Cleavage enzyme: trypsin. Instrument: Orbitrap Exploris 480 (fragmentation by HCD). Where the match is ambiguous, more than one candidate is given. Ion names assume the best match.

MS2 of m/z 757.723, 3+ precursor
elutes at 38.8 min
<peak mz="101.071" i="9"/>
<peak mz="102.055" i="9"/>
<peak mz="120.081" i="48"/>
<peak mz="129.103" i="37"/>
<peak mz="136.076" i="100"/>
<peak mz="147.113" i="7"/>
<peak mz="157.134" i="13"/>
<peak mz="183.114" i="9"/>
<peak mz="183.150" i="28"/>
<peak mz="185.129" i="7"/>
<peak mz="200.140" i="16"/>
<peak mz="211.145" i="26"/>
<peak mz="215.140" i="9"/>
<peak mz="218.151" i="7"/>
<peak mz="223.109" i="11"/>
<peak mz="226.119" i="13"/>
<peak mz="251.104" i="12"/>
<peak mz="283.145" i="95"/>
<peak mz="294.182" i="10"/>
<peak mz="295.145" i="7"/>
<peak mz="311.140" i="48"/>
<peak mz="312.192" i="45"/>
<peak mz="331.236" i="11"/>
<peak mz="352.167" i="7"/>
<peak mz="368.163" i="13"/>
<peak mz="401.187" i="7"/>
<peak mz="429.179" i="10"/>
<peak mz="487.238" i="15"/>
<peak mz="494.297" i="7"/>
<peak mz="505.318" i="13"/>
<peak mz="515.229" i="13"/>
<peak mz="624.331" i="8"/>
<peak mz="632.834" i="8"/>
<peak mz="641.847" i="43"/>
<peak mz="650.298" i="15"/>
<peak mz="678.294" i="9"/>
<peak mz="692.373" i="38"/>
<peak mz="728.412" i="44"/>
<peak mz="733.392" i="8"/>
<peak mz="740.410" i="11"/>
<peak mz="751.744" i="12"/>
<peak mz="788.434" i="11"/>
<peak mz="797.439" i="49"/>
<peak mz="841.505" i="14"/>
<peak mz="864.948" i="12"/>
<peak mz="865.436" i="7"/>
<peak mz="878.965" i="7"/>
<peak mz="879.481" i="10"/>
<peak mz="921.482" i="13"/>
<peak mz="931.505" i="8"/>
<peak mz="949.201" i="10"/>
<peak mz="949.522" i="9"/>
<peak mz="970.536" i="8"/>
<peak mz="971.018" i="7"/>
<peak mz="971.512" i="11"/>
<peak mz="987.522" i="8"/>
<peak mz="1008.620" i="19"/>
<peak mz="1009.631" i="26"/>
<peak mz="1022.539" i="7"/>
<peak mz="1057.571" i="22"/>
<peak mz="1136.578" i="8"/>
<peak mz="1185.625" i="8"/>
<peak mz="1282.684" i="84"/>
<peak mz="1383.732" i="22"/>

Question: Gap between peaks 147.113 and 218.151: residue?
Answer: With a residue mass of 71.037, alanine (A) matches the gap of 71.038.

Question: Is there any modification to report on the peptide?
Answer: No.

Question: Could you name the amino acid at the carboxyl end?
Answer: K = lysine.

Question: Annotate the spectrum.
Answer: 147.113 y1 | 218.151 y2 | 331.236 y3 | 494.297 y4 | 728.412 y6 | 970.536 y8 | 1057.571 y9 | 1185.625 y10 | 1282.684 y11 | 641.847 y11^2 | 1383.732 y12 | 692.373 y12^2 | 797.439 y14^2 | 878.965 y15^2 | 311.140 b2 | 515.229 b4 | 678.294 b5 | 129.103 y1-18 | 200.140 y2-18 | 632.834 y11-18^2 | 788.434 y14-18^2 | 283.145 a2 | 487.238 a4 | 650.298 a5 | 157.134 internal LA-28 | 183.150 internal PI-28 | 185.129 internal LA | 211.145 internal PI | 215.140 internal IT | 226.119 internal PQ | 294.182 internal PIT-18 | 295.145 internal FF | 312.192 internal PIT | 352.167 internal FFG | 368.163 internal FGY | 101.071 Q immonium | 102.055 E immonium | 120.081 F immonium | 136.076 Y immonium

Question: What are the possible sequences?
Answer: YFFGYPITPQSELPHYLAK
Confidence: 0.99

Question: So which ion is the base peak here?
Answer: Ion: Y immonium. m/z: 136.076. Corresponds to the immonium ion of tyrosine.

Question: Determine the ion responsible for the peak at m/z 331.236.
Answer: The peak at m/z 331.236 is assigned to y3, which represents the last 3 residues (LAK), charge 1+.

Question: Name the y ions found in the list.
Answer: y1, y2, y3, y4, y6, y8, y9, y10, y11, y12, y14 and y15.